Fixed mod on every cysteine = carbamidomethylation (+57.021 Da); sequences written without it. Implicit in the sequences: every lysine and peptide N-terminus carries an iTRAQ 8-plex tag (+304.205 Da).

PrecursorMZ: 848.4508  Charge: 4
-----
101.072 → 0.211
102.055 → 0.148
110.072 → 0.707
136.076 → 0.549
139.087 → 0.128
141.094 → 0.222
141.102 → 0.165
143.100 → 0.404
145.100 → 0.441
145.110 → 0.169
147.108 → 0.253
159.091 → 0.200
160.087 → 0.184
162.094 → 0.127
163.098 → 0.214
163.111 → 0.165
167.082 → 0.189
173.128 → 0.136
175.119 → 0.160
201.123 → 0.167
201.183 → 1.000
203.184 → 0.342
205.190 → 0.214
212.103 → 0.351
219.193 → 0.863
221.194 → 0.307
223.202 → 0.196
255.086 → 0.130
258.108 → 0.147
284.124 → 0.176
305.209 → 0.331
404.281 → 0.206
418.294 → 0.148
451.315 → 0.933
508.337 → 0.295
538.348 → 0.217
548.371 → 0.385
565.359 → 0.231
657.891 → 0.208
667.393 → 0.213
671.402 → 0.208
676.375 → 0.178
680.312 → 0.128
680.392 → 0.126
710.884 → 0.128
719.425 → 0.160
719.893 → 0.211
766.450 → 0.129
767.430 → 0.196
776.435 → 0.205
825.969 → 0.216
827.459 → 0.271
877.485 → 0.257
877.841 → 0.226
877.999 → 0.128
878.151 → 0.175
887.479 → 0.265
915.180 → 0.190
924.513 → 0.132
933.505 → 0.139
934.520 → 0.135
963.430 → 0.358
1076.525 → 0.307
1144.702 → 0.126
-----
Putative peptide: KEPCVESLVSQYFQTVTDYGK
Estimated confidence: fairly high
PTMs: only the fixed ones; Molecular formula: C131[13C]21H240N35[15N]3O46S; Calculated mass: 3389.7945 Da; Precursor error: -6.0 ppm; Explained intensity: 28%; Backbone bonds with an ion: 9 of 20; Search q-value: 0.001; Protein's organism: Homo sapiens
Identified fragments: 451.315 = y1; 508.337 = y2; 671.402 = y3; 887.479 = y5; 676.375 = b6^2+; 719.893 = b7^2+; 776.435 = b8^2+; 825.969 = b9^2+; 933.505 = b11^2+; 1076.525 = y16-NH3^2+; 710.884 = b7-H2O^2+; 767.430 = b8-H2O^2+; 924.513 = b11-H2O^2+; 101.072 = imm Q; 102.055 = imm E; 136.076 = imm Y; 305.209 = tag ion

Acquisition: The sample was obtained from Homo sapiens. The enzyme used for digestion was trypsin. Data acquired on Q Exactive.